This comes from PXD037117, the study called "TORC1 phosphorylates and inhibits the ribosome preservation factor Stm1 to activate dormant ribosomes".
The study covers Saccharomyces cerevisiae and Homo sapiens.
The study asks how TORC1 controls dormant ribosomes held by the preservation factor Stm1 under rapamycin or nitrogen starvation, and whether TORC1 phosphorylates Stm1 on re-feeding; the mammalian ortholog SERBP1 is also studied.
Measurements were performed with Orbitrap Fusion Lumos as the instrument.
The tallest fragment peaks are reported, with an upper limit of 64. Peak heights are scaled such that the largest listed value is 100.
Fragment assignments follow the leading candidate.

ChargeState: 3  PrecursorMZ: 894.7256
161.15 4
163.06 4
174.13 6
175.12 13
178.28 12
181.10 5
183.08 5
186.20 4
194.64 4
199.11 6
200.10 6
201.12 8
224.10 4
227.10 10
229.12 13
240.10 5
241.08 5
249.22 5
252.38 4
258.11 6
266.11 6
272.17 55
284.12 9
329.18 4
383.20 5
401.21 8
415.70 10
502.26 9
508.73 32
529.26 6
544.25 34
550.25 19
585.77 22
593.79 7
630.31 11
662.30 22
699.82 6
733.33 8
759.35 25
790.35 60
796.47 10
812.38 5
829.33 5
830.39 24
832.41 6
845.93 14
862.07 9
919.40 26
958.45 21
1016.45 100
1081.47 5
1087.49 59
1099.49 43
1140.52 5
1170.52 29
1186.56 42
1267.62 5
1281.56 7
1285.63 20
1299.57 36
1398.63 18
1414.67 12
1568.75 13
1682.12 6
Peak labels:
175.12	y1
199.11	internal-PE-CO
200.10	internal-AQ
201.12	internal-EV-CO
227.10	internal-PE
229.12	internal-EV
240.10	internal-QE-H2O
258.11	internal-QE
266.11	internal-PEG-H2O
272.17	y2
284.12	internal-PEG
329.18	b3
401.21	y3
415.70	b8^2
502.26	y4
508.73	y9^2
529.26	b5
544.25	b10^2
550.25	y10-H3PO4^2
585.77	y11-H3PO4^2
593.79	b11^2
630.31	b6
662.30	y5
699.82	y13-H3PO4^2
733.33	y6
759.35	b7
790.35	y7
812.38	b8-H2O
830.39	b8
862.07	prec-H3PO4^3
919.40	y8
958.45	b9
1016.45	y9
1087.49	b10
1099.49	y10-H3PO4
1170.52	y11-H3PO4
1186.56	b11
1267.62	b12-H2O
1285.63	b12
1299.57	y12-H3PO4
1398.63	y13-H3PO4
1414.67	b13
1568.75	b15-H3PO4
Best hit: KAEEATEAQEVVEAT[Phospho]PEGAC[Carbamidomethyl]TEPR
How sure: 99%
Runners-up: none close
Chemical formula: C106H173N30O47PS
Mass error: +0.8 ppm
Intensity explained: 88%
Precursor neutral mass: 2681.155 Da